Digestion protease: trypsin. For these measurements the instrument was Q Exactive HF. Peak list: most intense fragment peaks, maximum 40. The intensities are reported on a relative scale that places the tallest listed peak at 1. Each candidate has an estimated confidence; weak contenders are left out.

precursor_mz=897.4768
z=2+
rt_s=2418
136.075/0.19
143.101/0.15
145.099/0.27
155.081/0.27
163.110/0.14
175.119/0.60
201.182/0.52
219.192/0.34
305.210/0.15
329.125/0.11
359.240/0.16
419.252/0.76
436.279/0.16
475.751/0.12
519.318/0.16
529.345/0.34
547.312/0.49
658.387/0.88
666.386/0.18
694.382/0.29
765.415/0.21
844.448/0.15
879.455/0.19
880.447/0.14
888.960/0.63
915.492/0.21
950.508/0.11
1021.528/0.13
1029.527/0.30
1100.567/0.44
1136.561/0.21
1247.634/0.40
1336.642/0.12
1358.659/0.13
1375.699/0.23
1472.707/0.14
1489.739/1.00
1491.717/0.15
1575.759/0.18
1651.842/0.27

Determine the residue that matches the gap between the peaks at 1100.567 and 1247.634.
Taking the difference yields 147.067, in agreement with phenylalanine (F), residue mass 147.068.

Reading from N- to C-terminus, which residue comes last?
Residue: arginine (R).

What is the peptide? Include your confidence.
[iTRAQ8plex]-NQFANAADEAVAIR
Conf.: high
Lower-ranked matches: none

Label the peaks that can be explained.
175.119 is y_1 | 359.240 is y_3 | 529.345 is y_5 | 658.387 is y_6 | 844.448 is y_8 | 915.492 is y_9 | 1029.527 is y_10 | 1100.567 is y_11 | 1247.634 is y_12 | 1375.699 is y_13 | 419.252 is b_1 | 547.312 is b_2 | 694.382 is b_3 | 765.415 is b_4 | 879.455 is b_5 | 950.508 is b_6 | 1021.528 is b_7 | 1136.561 is b_8 | 1336.642 is b_10 | 1358.659 is y_13-NH3 | 1489.739 is b_12-NH3 | 519.318 is a_2 | 666.386 is a_3 | 888.960 is precursor-NH3++ | 305.210 is tag ion

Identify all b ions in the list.
b1, b2, b3, b4, b5, b6, b7, b8 and b10.

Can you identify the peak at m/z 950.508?
The identity of the m/z 950.508 peak is b_6: the first 6 residues (NQFANA), charge 1+.